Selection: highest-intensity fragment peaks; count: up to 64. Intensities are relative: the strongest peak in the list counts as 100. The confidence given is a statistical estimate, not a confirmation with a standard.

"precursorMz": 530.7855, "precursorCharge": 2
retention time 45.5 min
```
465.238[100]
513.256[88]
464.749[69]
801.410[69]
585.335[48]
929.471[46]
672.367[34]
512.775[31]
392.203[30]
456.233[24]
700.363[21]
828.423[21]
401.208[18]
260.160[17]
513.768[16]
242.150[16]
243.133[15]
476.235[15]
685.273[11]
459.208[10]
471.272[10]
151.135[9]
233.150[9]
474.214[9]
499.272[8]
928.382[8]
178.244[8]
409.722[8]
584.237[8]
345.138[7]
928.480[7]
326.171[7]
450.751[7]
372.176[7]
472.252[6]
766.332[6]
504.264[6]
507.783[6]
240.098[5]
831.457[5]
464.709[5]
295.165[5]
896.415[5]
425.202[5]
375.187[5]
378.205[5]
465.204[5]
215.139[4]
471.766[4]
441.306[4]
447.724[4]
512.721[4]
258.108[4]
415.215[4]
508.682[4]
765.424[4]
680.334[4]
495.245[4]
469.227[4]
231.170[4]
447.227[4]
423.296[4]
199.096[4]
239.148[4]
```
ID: RLSDLSEQL
How sure: 0.85
Other possibilities: RIDSLSEQI - 0.10
Different peptides fit this precursor.
Calculated monoisotopic mass: 1059.5560 Da; Matched intensity: 50%; Protein match: A-kinase anchor protein 9 (AKAP9, Q99996); Location: 958-966; Measured neutral mass: 1059.556 Da
Assigned peaks, taking the likeliest candidate:
- 240.098: int(EQ-H2O)
- 242.150: y2-H2O
- 243.133: y2-NH3
- 258.108: int(EQ)
- 260.160: y2
- 345.138: int(SEQ)
- 372.176: y3-NH3
- 392.203: b7-H2O 2+
- 401.208: b7 2+
- 456.233: b8-H2O 2+
- 459.208: y4-NH3
- 465.238: b8 2+
- 472.252: b4
- 476.235: y4
- 585.335: b5
- 672.367: b6
- 801.410: b7
- 929.471: b8

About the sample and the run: Sample: Homo sapiens. Sample details: material: CD34-enriched hematopoietic progenitor cells from mobilized blood; clinical group: benign (no hematological malignancy); extract: HLA class I peptides (W6/32 immunoaffinity); method: nano-LC-MS/MS, Orbitrap Fusion Lumos, CID, positive. No digest: the peptides were measured without adding a protease. Fragmentation | CID.